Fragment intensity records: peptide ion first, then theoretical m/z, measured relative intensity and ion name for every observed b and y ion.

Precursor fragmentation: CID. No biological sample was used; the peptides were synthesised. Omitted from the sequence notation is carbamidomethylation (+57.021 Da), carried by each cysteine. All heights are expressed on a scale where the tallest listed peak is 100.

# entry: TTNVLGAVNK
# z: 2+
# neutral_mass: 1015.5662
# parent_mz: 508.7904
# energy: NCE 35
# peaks
147.11 2 = y1; 203.10 18 = b2; 261.16 10 = y2; 301.19 2 = y6^2; 317.15 9 = b3; 350.72 2 = y7^2;
360.22 11 = y3; 407.74 9 = y8^2; 416.21 49 = b4; 431.26 14 = y4; 458.27 12 = y9^2; 488.28 100 = y5;
529.30 29 = b5; 586.32 4 = b6; 601.37 85 = y6; 657.36 19 = b7; 700.44 19 = y7; 756.43 8 = b8;
814.48 56 = y8; 870.47 6 = b9; 915.53 1 = y9
$$$$

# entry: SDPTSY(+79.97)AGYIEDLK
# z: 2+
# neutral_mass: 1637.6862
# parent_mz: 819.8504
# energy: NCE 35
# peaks
260.20 2 = y2; 375.22 2 = y3; 401.17 2 = b4; 488.20 1 = b5; 504.27 5 = y4; 617.35 9 = y5;
619.77 1 = y10^2; 670.29 2 = y11^2; 718.82 100 = y12^2; 731.23 4 = b6; 776.33 6 = y13^2; 780.41 5 = y6;
802.27 21 = b7; 837.44 7 = y7; 859.29 2 = b8; 908.47 11 = y8; 1022.35 6 = b9; 1135.43 5 = b10;
1151.50 6 = y9; 1238.53 7 = y10; 1264.48 2 = b11; 1339.58 1 = y11; 1379.50 2 = b12; 1492.59 2 = b13
$$$$

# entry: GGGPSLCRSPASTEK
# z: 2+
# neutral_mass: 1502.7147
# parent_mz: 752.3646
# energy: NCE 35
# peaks
276.16 11 = y2; 356.16 4 = b5; 377.20 23 = y3; 393.19 4 = b8^2; 464.24 39 = y4; 469.24 5 = b6;
518.25 4 = y9^2; 520.75 12 = b11^2; 535.27 7 = y5; 564.27 5 = b12^2; 574.79 14 = y10^2; 614.79 12 = b13^2;
618.31 4 = y11^2; 629.27 4 = b7; 632.33 51 = y6; 666.83 40 = y12^2; 679.31 16 = b14^2; 695.34 51 = y13^2;
719.36 32 = y7; 723.85 25 = y14^2; 785.37 35 = b8; 872.40 61 = b9; 875.46 18 = y8; 969.46 4 = b10;
1035.49 44 = y9; 1040.49 100 = b11; 1127.53 51 = b12; 1148.57 9 = y10; 1228.57 39 = b13; 1235.60 5 = y11;
1357.62 60 = b14
$$$$

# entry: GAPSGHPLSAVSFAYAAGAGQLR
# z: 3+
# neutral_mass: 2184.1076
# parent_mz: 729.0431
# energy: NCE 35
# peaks
288.20 12 = y2; 313.15 1 = b4; 372.21 1 = y8^2; 416.26 14 = y3; 453.74 14 = y9^2; 473.28 53 = y4;
487.76 1 = b11^2; 507.23 2 = b6; 531.27 2 = b12^2; 544.32 23 = y5; 601.34 84 = y6; 604.81 3 = b13^2;
640.33 19 = b14^2; 655.85 3 = y13^2; 672.38 37 = y7; 691.36 3 = y14^2; 717.37 4 = b8; 721.86 1 = b15^2;
743.42 21 = y8; 757.38 39 = b16^2; 792.89 100 = b17^2; 804.40 2 = b9; 821.40 35 = b18^2; 839.95 2 = y17^2;
856.92 97 = b19^2; 885.43 21 = b20^2; 906.48 16 = y9; 908.48 1 = y18^2; 936.99 1 = y19^2; 949.46 48 = b21^2;
974.51 2 = b11; 977.52 5 = y10; 1006.01 31 = b22^2; 1061.54 2 = b12; 1064.55 1 = y22^2; 1211.62 1 = y12;
1279.64 2 = b14; 1310.69 2 = y13
$$$$

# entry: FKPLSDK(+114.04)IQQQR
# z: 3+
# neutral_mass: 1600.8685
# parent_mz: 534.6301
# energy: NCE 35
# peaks
276.17 16 = b2; 303.18 2 = y2; 431.24 7 = y3; 457.76 4 = y6^2; 465.76 2 = b7^2; 486.31 1 = b4;
515.28 9 = y7^2; 522.30 6 = b8^2; 558.79 3 = y8^2; 559.29 13 = y4; 586.33 2 = b9^2; 615.33 1 = y9^2;
650.36 2 = b10^2; 663.86 100 = y10^2; 672.38 3 = y5; 688.37 2 = b6; 714.39 2 = b11^2; 914.52 1 = y6
$$$$

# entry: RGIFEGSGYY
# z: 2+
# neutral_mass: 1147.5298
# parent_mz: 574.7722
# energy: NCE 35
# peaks
182.08 26 = y1; 327.21 3 = b3; 345.14 10 = y2; 402.17 7 = y3; 402.70 1 = b8^2; 474.28 8 = b4;
484.24 37 = b9^2; 489.20 2 = y4; 546.22 10 = y5; 603.32 12 = b5; 660.35 5 = b6; 675.26 7 = y6;
747.38 14 = b7; 804.40 29 = b8; 822.33 3 = y7; 967.46 100 = b9
$$$$

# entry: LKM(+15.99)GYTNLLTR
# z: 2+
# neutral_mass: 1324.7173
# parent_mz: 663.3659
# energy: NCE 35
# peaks
242.19 22 = b2; 276.17 7 = y2; 389.25 20 = y3; 502.33 6 = y4; 542.78 19 = y9^2; 606.82 44 = y10^2;
609.31 11 = b5; 616.38 13 = y5; 710.35 2 = b6; 717.43 31 = y6; 824.40 2 = b7; 880.49 11 = y7;
937.51 65 = y8; 1050.57 4 = b9; 1084.55 100 = y9; 1151.61 4 = b10
$$$$

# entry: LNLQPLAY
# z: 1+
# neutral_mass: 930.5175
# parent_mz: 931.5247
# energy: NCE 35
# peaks
341.22 4 = b3; 366.20 1 = y3; 463.26 100 = y4; 469.28 13 = b4; 566.33 2 = b5; 591.31 8 = y5;
679.41 19 = b6; 704.40 5 = y6; 750.45 97 = b7
$$$$

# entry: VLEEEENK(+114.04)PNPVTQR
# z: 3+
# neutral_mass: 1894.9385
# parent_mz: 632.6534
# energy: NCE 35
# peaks
213.16 6 = b2; 342.20 3 = b3; 404.23 7 = y3; 406.22 31 = y7^2; 471.24 2 = b4; 503.29 2 = y4;
527.29 7 = y8^2; 543.26 5 = b8^2; 584.32 5 = y9^2; 600.29 31 = b5; 648.84 6 = y10^2; 697.33 1 = b11^2;
713.36 11 = y11^2; 714.39 3 = y6; 729.33 2 = b6; 746.87 2 = b12^2; 777.88 23 = y12^2; 811.44 15 = y7;
842.40 100 = y13^2; 898.94 5 = y14^2; 1085.51 10 = b8; 1296.61 1 = b10
$$$$

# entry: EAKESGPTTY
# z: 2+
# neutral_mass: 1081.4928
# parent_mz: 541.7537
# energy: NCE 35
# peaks
182.08 47 = y1; 201.09 3 = b2; 283.13 79 = y2; 329.18 9 = b3; 384.18 7 = y3; 400.69 3 = b8^2;
441.71 81 = y8^2; 451.22 100 = b9^2; 458.22 7 = b4; 477.23 3 = y9^2; 481.23 31 = y4; 602.28 5 = b6;
625.28 21 = y6; 754.33 17 = y7; 800.38 48 = b8; 882.42 19 = y8; 901.43 41 = b9
$$$$

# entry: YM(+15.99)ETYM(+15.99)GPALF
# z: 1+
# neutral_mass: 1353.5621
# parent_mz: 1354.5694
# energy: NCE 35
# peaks
440.15 1 = b3; 447.26 2 = y4; 504.28 4 = y5; 541.20 2 = b4; 651.32 22 = y6; 704.26 4 = b5;
814.38 13 = y7; 851.29 18 = b6; 908.32 10 = b7; 915.43 7 = y8; 1044.47 7 = y9; 1076.41 20 = b9;
1189.49 100 = b10; 1191.51 2 = y10
$$$$

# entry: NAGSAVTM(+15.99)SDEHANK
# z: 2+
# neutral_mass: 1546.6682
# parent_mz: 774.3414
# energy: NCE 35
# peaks
261.16 13 = y2; 330.14 6 = b4; 332.19 8 = y3; 401.18 11 = b5; 469.25 24 = y4; 500.25 15 = b6;
524.72 1 = y9^2; 574.26 6 = y10^2; 598.29 23 = y5; 601.29 4 = b7; 608.75 1 = b12^2; 644.27 4 = b13^2;
653.29 18 = y12^2; 681.80 73 = y13^2; 701.29 10 = b14^2; 713.32 10 = y6; 717.32 13 = y14^2; 748.33 14 = b8;
800.35 29 = y7; 835.36 2 = b9; 947.39 21 = y8; 950.39 5 = b10; 1048.44 100 = y9; 1079.43 7 = b11;
1147.50 32 = y10; 1216.49 10 = b12; 1218.54 30 = y11; 1287.53 10 = b13; 1305.57 8 = y12; 1362.60 2 = y13;
1401.57 5 = b14
$$$$

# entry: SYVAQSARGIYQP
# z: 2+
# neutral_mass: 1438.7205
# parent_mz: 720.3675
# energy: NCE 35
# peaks
244.13 2 = y2; 350.17 1 = b3; 407.19 7 = y3; 421.21 1 = b4; 517.27 4 = b10^2; 549.27 2 = b5;
577.30 3 = y5; 598.81 19 = b11^2; 636.30 1 = b6; 662.84 100 = b12^2; 676.85 2 = y12^2; 733.40 2 = y6;
804.44 1 = y7; 863.44 9 = b8; 891.47 2 = y8; 920.46 1 = b9; 1019.53 1 = y9; 1033.54 48 = b10;
1090.56 1 = y10; 1196.61 20 = b11; 1324.66 9 = b12
$$$$

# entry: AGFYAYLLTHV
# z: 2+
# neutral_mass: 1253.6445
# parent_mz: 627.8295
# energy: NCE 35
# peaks
255.15 6 = y2; 276.13 4 = b3; 356.19 14 = y3; 439.20 12 = b4; 469.28 29 = y4; 490.27 3 = y8^2;
510.23 17 = b5; 563.80 10 = y9^2; 569.29 100 = b10^2; 582.36 21 = y5; 592.31 5 = y10^2; 673.30 12 = b6;
745.42 36 = y6; 786.38 27 = b7; 816.46 24 = y7; 899.47 18 = b8; 979.52 14 = y8; 1000.51 10 = b9;
1137.57 10 = b10
$$$$